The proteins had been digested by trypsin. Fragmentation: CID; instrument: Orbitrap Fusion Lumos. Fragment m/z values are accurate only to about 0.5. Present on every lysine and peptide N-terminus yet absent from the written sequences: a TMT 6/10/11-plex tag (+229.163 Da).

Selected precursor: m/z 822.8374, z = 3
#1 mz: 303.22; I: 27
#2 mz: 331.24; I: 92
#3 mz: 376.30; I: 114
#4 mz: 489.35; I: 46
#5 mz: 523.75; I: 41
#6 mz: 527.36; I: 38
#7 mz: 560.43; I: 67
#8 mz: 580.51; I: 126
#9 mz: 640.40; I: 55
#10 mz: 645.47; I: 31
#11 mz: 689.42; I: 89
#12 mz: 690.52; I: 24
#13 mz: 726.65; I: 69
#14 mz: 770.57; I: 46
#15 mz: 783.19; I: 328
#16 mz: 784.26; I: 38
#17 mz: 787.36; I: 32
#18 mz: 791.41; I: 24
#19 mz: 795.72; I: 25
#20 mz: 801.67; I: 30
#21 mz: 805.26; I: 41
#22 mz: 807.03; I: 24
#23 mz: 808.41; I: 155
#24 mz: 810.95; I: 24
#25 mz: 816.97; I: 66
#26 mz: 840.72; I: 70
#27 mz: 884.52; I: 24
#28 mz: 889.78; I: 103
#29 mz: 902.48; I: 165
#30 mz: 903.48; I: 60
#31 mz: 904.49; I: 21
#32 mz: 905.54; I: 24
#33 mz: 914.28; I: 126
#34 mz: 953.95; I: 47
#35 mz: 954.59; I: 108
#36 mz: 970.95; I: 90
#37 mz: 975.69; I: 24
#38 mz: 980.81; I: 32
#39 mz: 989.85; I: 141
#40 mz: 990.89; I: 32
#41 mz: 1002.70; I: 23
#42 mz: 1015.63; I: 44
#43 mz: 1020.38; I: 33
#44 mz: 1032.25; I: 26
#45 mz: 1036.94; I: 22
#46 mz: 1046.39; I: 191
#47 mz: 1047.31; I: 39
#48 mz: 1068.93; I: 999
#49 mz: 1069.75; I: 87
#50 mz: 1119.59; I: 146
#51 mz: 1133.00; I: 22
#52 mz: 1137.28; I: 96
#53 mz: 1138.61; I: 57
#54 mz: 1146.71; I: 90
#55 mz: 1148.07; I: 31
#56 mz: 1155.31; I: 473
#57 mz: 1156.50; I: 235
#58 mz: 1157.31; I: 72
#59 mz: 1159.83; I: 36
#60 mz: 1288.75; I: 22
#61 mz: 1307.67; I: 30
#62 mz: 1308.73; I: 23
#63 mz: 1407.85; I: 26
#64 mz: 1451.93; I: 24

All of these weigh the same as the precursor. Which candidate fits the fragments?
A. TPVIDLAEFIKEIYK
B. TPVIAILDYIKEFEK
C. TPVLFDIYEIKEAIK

Candidate C. Matches (b and y ions) = 10 for A, 10 for B and 27 for C.

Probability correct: 0.99
Matched peaks: 376.30 [y1] | 489.35 [y2] | 560.43 [y3] | 689.42 [y4] | 1159.83 [y6] | 580.51 [y6^2+] | 1288.75 [y7] | 1451.93 [y8] | 726.65 [y8^2+] | 783.19 [y9^2+] | 840.72 [y10^2+] | 914.28 [y11^2+] | 970.95 [y12^2+] | 1068.93 [y14^2+] | 331.24 [b1] | 527.36 [b3] | 640.40 [b4] | 787.36 [b5] | 902.48 [b6] | 1015.63 [b7] | 1307.67 [b9] | 889.78 [b11^2+] | 953.95 [b12^2+] | 989.85 [b13^2+] | 1046.39 [b14^2+] | 884.52 [b6-H2O] | 303.22 [a1] | 690.52 [y4 M+1] | 903.48 [b6 M+1] | 1308.73 [b9 M+1]